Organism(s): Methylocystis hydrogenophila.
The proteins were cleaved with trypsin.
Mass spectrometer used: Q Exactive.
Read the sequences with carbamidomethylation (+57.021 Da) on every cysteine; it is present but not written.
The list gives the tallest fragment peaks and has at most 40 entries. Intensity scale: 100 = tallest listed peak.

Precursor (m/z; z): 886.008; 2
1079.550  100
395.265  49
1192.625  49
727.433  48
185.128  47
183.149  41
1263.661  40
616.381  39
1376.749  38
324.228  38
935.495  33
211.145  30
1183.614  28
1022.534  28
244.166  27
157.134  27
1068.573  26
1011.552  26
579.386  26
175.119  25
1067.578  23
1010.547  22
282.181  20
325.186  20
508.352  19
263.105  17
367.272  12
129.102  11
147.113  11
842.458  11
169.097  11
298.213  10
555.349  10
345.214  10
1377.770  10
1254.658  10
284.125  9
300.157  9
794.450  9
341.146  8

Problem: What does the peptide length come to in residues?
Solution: 18 residues long.

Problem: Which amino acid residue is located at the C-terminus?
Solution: Residue: arginine (R).

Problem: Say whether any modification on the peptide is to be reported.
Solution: Nope.

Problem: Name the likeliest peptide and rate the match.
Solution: IAPILALGSGFDGLLTGR - 0.99

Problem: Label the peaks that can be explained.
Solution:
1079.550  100 y11
395.265  49 b4
1192.625  49 y12
727.433  48 ?
185.128  47 b2
183.149  41 internal PI-CO
1263.661  40 y13
616.381  39 y6
1376.749  38 y14
324.228  38 internal PIL
935.495  33 y9
211.145  30 internal PI
1183.614  28 ?
1022.534  28 y10
244.166  27 ?
157.134  27 a2
1068.573  26 ?
1011.552  26 ?
579.386  26 b6
175.119  25 y1
1067.578  23 ?
1010.547  22 ?
282.181  20 b3
325.186  20 ?
508.352  19 b5
263.105  17 ?
367.272  12 a4
129.102  11 ?
147.113  11 ?
842.458  11 ?
169.097  11 internal AP
298.213  10 internal ILA
555.349  10 ?
345.214  10 ?
1377.770  10 ?
1254.658  10 ?
284.125  9 ?
300.157  9 ?
794.450  9 ?
341.146  8 ?

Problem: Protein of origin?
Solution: ABC transporter ATP-binding protein (F7D13_14410, A0ABX6EK23, Methylocystis rosea), residues 91 to 108; number of other genes with the same peptide: 1.

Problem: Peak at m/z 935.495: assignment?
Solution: The ion at m/z 935.495 is y9, corresponding to the last 9 residues (GFDGLLTGR), charge 1+.

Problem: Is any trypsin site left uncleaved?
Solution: There are none.

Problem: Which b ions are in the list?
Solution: b2, b3, b4, b5 and b6.